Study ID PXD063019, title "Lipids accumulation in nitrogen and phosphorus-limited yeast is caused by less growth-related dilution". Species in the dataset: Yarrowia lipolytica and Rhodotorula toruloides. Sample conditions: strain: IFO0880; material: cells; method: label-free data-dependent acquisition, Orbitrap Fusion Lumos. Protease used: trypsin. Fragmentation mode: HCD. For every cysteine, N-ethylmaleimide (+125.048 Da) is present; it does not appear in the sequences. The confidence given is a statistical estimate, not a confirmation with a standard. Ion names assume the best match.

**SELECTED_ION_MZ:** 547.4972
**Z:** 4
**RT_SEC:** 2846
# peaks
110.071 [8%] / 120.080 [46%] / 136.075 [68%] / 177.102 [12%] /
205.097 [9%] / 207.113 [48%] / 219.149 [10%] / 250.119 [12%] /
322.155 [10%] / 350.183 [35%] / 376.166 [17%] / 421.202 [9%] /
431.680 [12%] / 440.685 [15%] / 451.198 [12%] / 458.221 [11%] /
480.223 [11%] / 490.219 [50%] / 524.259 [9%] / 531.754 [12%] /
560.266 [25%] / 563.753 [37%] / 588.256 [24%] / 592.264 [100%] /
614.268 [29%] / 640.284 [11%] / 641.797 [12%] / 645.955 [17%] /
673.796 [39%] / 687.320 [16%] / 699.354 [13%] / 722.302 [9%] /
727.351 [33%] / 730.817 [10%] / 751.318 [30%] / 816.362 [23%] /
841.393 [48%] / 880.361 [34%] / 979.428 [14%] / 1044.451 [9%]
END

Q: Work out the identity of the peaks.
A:
* 322.155 = y2 +M(ox)R
* 451.198 = y3 +E
* 588.256 = y4 +H
* 751.318 = y5 +Y
* 376.166 = y5^2+
* 880.361 = y6 +E
* 440.685 = y6^2+
* 979.428 = y7 +V
* 490.219 = y7^2+
* 563.753 = y8^2+ +F
* 592.264 = y9^2+ +G
* 673.796 = y10^2+ +Y
* 730.817 = y11^2+ +N
* 614.268 = b6
* 727.351 = b7 +I
* 841.393 = b8 +N
* 421.202 = b8^2+
* 524.259 = y4-CH4SO
* 687.320 = y5-CH4SO
* 816.362 = y6-CH4SO
* 431.680 = y6-H2O^2+
* 458.221 = y7-CH4SO^2+
* 531.754 = y8-CH4SO^2+
* 560.266 = y9-CH4SO^2+
* 641.797 = y10-CH4SO^2+
* 722.302 = y11-NH3^2+
* 1044.451 = b10-NH3
* 207.113 = a2
* 699.354 = a7
* 177.102 = GF-CO internal
* 205.097 = GF internal
* 110.071 = immonium H
* 120.080 = immonium F
* 136.075 = immonium Y

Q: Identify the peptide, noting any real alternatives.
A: SFQHGGINYGFVEYHEM(ox)R
Match probability: 99%

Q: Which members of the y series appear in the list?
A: y2, y3, y4, y5, y6, y7, y8, y9, y10 and y11.